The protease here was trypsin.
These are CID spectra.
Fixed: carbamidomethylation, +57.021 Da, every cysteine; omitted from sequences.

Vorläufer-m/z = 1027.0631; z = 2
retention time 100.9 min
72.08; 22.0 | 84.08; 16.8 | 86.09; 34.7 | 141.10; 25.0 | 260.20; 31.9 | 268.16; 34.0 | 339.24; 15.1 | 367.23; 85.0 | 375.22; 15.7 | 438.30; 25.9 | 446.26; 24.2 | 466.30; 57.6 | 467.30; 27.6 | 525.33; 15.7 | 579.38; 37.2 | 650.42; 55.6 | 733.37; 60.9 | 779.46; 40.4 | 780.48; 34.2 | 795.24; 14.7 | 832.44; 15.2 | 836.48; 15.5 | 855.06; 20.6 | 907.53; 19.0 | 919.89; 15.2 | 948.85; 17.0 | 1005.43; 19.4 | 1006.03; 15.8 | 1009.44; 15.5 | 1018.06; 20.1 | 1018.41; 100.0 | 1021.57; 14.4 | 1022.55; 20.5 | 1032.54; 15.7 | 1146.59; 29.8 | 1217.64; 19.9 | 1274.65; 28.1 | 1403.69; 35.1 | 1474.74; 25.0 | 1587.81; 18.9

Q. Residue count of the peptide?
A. 21 amino acid residues.

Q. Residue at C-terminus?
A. Lysine, K.

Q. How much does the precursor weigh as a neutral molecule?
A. It is 2052.112 Da, since (m/z − 1.00728) × 2 gives that value.

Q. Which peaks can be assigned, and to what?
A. 260.20: y2, 375.22: y3, 446.26: y4, 733.37: y7, 832.44: y8, 1032.54: y10, 1146.59: y11, 1217.64: y12, 1274.65: y13, 1403.69: y14, 1474.74: y15, 1587.81: y16, 268.16: b3, 367.23: b4, 466.30: b5, 579.38: b6, 650.42: b7, 779.46: b8, 836.48: b9, 907.53: b10, 1021.57: b11, 141.10: a2, 339.24: a4, 438.30: a5, 1018.06: precursor-18^2, 72.08: immonium V, 84.08: immonium K-17, 86.09: immonium L/I

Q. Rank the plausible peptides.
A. APVVVLAEGANSLVSEAADLK
Match confidence: 0.98
Could also be: nothing close

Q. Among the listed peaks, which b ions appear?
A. b3, b4, b5, b6, b7, b8, b9, b10 and b11.

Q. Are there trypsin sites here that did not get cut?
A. No site was missed.